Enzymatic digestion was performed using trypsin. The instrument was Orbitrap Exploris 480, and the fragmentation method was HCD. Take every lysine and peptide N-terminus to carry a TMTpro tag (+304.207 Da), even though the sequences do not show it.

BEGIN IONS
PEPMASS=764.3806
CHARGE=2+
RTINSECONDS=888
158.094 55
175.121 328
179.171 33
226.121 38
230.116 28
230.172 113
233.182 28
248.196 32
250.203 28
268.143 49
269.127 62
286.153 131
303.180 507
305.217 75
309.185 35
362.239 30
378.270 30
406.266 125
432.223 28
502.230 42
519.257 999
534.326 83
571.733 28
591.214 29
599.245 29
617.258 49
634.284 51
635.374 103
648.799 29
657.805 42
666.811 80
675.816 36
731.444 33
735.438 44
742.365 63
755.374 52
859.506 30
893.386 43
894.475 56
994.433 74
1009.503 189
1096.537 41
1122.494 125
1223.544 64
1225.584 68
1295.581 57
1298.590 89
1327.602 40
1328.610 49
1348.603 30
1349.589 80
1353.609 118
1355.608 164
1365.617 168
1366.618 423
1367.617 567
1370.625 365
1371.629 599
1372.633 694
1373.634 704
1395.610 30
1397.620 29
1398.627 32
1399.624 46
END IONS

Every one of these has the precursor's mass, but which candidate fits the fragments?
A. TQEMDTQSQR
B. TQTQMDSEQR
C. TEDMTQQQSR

TQTQMDSEQR, choice B. How many b and y ions does each candidate match? 8 for A, 15 for B and 4 for C.

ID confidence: confident
Interpreted peaks:
y4: 519.257
y2: 303.180
y1: 175.121
b6: 1009.503
y2-NH3: 286.153
y9: 1122.494
b1: 406.266
b3: 635.374
b2: 534.326
whole tag: 305.217
y8: 994.433
b8: 1225.584
b5: 894.475
y1-NH3: 158.094
parent-H2O++: 755.374
y5: 634.284
y5-NH3: 617.258
y7: 893.386
y4-NH3: 502.230
b7: 1096.537
a1: 378.270
y3: 432.223